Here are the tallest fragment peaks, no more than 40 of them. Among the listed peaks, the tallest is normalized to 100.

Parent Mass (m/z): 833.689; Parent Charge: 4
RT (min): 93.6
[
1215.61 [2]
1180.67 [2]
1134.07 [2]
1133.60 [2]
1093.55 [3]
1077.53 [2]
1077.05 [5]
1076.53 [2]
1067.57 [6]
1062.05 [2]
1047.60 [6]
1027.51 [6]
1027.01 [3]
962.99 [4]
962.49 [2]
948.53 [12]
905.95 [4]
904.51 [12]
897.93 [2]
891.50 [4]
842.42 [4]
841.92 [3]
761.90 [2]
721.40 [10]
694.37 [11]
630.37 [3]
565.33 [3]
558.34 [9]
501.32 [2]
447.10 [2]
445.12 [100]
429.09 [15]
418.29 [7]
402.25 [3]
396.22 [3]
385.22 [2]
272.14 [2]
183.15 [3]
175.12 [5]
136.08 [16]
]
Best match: [iTRAQ8plex]-LM[Oxidation]EPIYLVEIQC[Carbamidomethyl]PEQVVGGIYGVLNR with a sodium ion in place of a proton (+21.982 Da); the site is not settled
Confidence: fairly confident, 90%
Next best: none
Precursor neutral mass: 3330.727 Da
Fragment annotation: 136.08 Imm-Y | 175.12 y1 | 272.14 y2-NH3 | 385.22 y3-NH3 | 402.25 y3 | 418.29 b1 | 501.32 y4 | 558.34 y5 | 565.33 b2 | 630.37 b3-CH4SO | 694.37 b3 | 721.40 y6 | 761.90 y14^2+ | 841.92 y15^2+ | 842.42 y15^2+ M+1 | 891.50 y8 | 904.51 b5 | 905.95 y16^2+ | 948.53 y9 | 962.49 y17^2+ | 962.99 y17^2+ M+1 | 1027.01 y18^2+ | 1027.51 y18^2+ M+1 | 1047.60 y10 | 1067.57 b6 | 1076.53 y19^2+ | 1077.05 y19^2+ M+1 | 1077.53 y19^2+ M+2 | 1180.67 b7

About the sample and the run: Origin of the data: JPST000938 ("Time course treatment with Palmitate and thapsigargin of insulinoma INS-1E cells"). This one is from Rattus rattus. Recorded for this sample: material: INS-1E insulinoma cells; strain: INS-1E. Enzyme used for proteolysis: trypsin. Spectra were recorded on LTQ Orbitrap Velos using HCD fragmentation.